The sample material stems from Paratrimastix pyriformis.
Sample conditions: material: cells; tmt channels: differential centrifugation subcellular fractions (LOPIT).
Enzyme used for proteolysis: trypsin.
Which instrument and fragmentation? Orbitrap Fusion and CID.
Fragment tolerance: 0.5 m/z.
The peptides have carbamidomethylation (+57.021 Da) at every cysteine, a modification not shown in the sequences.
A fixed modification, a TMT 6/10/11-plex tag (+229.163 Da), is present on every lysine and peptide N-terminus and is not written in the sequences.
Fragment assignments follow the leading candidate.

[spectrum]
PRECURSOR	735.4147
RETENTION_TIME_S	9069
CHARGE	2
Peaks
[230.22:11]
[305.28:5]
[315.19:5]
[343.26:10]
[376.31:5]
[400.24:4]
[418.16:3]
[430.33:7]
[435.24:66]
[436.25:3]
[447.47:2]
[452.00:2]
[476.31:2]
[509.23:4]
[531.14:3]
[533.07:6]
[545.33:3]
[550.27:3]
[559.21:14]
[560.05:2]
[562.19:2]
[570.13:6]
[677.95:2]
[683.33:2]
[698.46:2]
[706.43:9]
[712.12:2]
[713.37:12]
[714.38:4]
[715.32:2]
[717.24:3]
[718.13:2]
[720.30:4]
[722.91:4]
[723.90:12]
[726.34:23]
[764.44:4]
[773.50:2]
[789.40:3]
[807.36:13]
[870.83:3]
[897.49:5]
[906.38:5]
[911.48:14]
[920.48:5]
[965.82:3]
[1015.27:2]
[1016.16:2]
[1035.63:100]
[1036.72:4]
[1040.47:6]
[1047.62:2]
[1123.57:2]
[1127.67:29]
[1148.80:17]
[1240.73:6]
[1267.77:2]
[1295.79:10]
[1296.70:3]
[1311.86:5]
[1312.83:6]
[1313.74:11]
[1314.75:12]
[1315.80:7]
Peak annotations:
435.24 y3 +LFR
550.27 y4 +D
764.44 y6 +TL
911.48 y7 +F
1040.47 y8 +E
1127.67 y9 +S
343.26 b1 +L
430.33 b2 +S
559.21 b3 +E
706.43 b4 +F
807.36 b5 +T
920.48 b6 +L
1035.63 b7 +D
1148.80 b8 +L
1295.79 b9 +F
305.28 y2-NH3
789.40 b5-H2O
315.19 a1
1267.77 a9
726.34 parent-H2O^2
436.25 y3 M+1
560.05 b3 M+1
1036.72 b7 M+1
1296.70 b9 M+1
Peptide: LSEFTLDLFR [99%]
Precursor mass error: +1.3 ppm
Matched intensity: 66%
Backbone bonds with an ion: 9 of 9
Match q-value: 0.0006
Measured neutral mass: 1468.815 Da
Residues the ladder does not order: none